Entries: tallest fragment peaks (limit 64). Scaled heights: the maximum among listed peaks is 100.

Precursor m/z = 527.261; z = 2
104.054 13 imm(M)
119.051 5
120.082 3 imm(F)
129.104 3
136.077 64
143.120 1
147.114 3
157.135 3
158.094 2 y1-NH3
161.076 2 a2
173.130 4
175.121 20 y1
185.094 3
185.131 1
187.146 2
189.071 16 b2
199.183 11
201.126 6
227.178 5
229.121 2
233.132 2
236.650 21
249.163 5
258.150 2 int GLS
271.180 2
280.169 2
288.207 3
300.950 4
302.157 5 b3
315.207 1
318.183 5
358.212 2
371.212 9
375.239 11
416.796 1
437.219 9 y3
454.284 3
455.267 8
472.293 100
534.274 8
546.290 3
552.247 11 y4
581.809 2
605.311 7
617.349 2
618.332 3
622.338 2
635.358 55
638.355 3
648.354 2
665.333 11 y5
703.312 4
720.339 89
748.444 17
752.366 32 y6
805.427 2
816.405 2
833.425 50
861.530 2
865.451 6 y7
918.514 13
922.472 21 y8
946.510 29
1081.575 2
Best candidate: MGLSLDFDR
Confidence: 99%
Could also be: n/a
Mods: none; Share of listed intensity explained: 21%; Backbone bonds with an ion: 7 of 8; Observed mass: 1052.507 Da; Residues whose order the peaks leave open: F7-D8
Probably mixed in: RVDYADLLYPSIR (3+, m/z 527.63): y2 at 288.207, y3 at 375.239, y4 at 472.293, b4 at 534.274, b5 at 605.311, y5 at 635.358, b6 at 720.339, y6 at 748.444, b7 at 833.425, y7 at 861.530, b8 at 946.510

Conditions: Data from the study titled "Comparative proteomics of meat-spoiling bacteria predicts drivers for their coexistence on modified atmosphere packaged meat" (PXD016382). The sample: material: bacterial cells; medium: meat simulation medium; time: exponential growth phase. Digestion was done with trypsin. Note that the data were acquired on Q Exactive HF-X with HCD fragmentation.